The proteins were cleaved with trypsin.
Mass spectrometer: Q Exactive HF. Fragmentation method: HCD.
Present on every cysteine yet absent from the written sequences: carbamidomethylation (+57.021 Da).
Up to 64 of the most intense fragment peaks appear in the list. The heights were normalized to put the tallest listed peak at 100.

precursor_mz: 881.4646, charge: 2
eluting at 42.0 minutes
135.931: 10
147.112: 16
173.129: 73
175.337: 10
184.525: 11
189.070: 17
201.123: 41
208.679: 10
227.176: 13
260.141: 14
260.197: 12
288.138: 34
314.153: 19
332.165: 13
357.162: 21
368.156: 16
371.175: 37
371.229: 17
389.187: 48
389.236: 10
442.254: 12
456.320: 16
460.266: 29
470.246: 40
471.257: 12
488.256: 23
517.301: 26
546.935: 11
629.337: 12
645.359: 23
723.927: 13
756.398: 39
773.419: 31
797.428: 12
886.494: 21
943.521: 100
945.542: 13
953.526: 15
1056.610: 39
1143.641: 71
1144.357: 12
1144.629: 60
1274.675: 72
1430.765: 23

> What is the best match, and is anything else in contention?
SIMGVMSLGIQQGAEIK, probability 99%

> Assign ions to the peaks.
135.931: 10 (none)
147.112: 16 (y1)
173.129: 73 (a2)
175.337: 10 (none)
184.525: 11 (none)
189.070: 17 (internal-MG)
201.123: 41 (b2)
208.679: 10 (none)
227.176: 13 (none)
260.141: 14 (none)
260.197: 12 (y2)
288.138: 34 (internal-MGV)
314.153: 19 (b3-H2O)
332.165: 13 (b3)
357.162: 21 (none)
368.156: 16 (none)
371.175: 37 (b4-H2O)
371.229: 17 (y3-H2O)
389.187: 48 (b4)
389.236: 10 (y3)
442.254: 12 (none)
456.320: 16 (none)
460.266: 29 (none)
470.246: 40 (b5-H2O)
471.257: 12 (none)
488.256: 23 (b5)
517.301: 26 (y5)
546.935: 11 (none)
629.337: 12 (y12-NH3(2+))
645.359: 23 (y6)
723.927: 13 (none)
756.398: 39 (y7-NH3)
773.419: 31 (y7)
797.428: 12 (none)
886.494: 21 (y8)
943.521: 100 (y9)
945.542: 13 (none)
953.526: 15 (none)
1056.610: 39 (y10)
1143.641: 71 (y11)
1144.357: 12 (none)
1144.629: 60 (none)
1274.675: 72 (y12)
1430.765: 23 (y14)

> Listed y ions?
y1, y2, y3, y5, y6, y7, y8, y9, y10, y11, y12 and y14.

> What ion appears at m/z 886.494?
m/z 886.494 is y8: the last 8 residues (IQQGAEIK), charge 1+.

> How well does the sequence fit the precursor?
A theoretical m/z of 881.4655 puts the error at -1.0 ppm.